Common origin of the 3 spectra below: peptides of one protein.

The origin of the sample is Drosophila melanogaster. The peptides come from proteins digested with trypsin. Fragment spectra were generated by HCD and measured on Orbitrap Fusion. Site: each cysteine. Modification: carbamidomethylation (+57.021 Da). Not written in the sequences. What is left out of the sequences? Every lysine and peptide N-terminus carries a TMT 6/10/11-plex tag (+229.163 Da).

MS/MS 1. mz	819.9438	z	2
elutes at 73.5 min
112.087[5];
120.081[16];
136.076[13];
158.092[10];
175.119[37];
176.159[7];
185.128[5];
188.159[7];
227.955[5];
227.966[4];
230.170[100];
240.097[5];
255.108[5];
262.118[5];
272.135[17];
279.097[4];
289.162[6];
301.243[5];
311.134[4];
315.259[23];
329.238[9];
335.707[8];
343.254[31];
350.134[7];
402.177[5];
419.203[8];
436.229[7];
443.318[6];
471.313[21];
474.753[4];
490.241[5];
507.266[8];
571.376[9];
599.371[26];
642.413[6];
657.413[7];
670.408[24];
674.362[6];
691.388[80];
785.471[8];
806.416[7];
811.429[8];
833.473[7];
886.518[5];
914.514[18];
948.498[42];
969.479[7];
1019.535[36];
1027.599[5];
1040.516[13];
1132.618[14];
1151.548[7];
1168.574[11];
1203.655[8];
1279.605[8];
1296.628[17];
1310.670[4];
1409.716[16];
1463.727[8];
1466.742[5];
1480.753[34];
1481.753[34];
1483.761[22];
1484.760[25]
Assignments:
y(1)+	175.12
y(2)+	289.16
y(3)+	436.23
y(4)+	507.27
y(6)+	691.39
y(7)+	806.42
y(8)+	969.48
y(9)+	1040.52
y(10)+	1168.57
y(11)+	1296.63
b(1)+	343.25
b(2)+	471.31
b(3)+	599.37
b(4)+	670.41
b(5)+	833.47
b(6)+	948.50
b(7)+	1019.54
b(8)+	1132.62
b(9)+	1203.66
y(1)-NH3+	158.09
y(2)-NH3+	272.14
y(3)-NH3+	419.20
y(4)-NH3+	490.24
y(6)-NH3+	674.36
y(10)-NH3+	1151.55
y(11)-NH3+	1279.61
a(1)+	315.26
a(2)+	443.32
a(3)+	571.38
a(4)+	642.41
precursor-NH3++	811.43
internal AL	185.13
internal FN	262.12
internal YD	279.10
internal AYD	350.13
imm(R-NH3)	112.09
imm(F)	120.08
imm(Y)	136.08
whole tag	230.17
Call: LQQAYDALAFNR
Reliability: 0.99

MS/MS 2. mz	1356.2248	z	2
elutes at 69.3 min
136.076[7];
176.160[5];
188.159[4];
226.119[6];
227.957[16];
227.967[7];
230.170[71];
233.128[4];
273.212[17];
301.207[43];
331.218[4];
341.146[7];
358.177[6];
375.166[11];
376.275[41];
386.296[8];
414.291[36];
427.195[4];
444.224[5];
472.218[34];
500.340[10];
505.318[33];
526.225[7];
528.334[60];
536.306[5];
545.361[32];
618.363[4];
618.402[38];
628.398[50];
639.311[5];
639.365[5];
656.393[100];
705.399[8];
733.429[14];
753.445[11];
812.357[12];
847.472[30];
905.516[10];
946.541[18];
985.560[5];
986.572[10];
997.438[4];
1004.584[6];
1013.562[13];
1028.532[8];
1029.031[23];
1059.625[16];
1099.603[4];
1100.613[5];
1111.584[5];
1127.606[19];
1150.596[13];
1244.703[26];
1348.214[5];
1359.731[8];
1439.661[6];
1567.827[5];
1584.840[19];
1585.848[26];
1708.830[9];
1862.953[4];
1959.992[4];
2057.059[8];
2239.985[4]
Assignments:
y(1)+	376.28
y(2)+	505.32
y(3)+	618.40
y(4)+	733.43
y(5)+	847.47
y(6)+	946.54
y(7)+	1059.63
y(9)+	1244.70
y(10)+	1359.73
y(12)+	1584.84
y(16)++	1028.53
b(1)+	301.21
b(2)+	414.29
b(3)+	528.33
b(4)+	656.39
b(5)+	753.45
b(7)+	1013.56
b(8)+	1127.61
y(12)-NH3+	1567.83
b(4)-NH3+	639.37
a(1)+	273.21
a(2)+	386.30
a(3)+	500.34
a(4)+	628.40
a(7)+	985.56
a(8)+	1099.60
internal QP	226.12
internal PQD	341.15
internal PPY	358.18
internal PYN	375.17
internal PPYN	472.22
internal PQDGQ	526.23
internal PQDGQL	639.31
imm(Y)	136.08
whole tag	230.17
a(8)+ M+1	1100.61
y(12)+ M+1	1585.85
Call: ALNQPPYNPQDGQLVNDIEK
Reliability: 0.99

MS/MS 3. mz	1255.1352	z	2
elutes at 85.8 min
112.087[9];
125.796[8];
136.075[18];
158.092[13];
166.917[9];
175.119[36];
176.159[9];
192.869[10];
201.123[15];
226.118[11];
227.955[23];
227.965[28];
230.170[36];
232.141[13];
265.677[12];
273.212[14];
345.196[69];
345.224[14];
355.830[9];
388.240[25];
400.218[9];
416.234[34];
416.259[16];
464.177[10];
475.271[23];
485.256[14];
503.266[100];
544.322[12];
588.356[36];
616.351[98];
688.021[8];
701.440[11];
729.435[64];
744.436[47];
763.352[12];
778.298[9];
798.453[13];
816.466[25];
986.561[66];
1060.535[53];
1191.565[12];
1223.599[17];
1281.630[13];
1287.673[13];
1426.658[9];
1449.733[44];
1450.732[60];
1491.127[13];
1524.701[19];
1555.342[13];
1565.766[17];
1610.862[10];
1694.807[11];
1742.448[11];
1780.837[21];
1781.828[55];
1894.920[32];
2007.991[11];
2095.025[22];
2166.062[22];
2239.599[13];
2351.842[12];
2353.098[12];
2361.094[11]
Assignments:
y(1)+	175.12
y(2)+	232.14
y(3)+	345.22
y(4)+	416.26
y(5)+	544.32
y(7)+	744.44
y(9)+	986.56
y(13)+	1449.73
y(16)+	1780.84
b(1)+	345.20
b(2)+	416.23
b(3)+	503.27
b(4)+	616.35
b(5)+	729.44
b(6)+	816.47
b(8)+	1060.54
b(9)+	1223.60
y(1)-NH3+	158.09
b(3)-H2O+	485.26
b(6)-H2O+	798.45
a(2)+	388.24
a(3)+	475.27
a(4)+	588.36
a(5)+	701.44
internal SL	201.12
internal SIQA	400.22
internal DYGQ	464.18
imm(R-NH3)	112.09
imm(Y)	136.08
whole tag	230.17
y(13)+ M+1	1450.73
Call: DASLISEDYGQDLESIQALGR
Reliability: 0.99

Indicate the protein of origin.
Karst, isoform E (kst, A8JNJ6).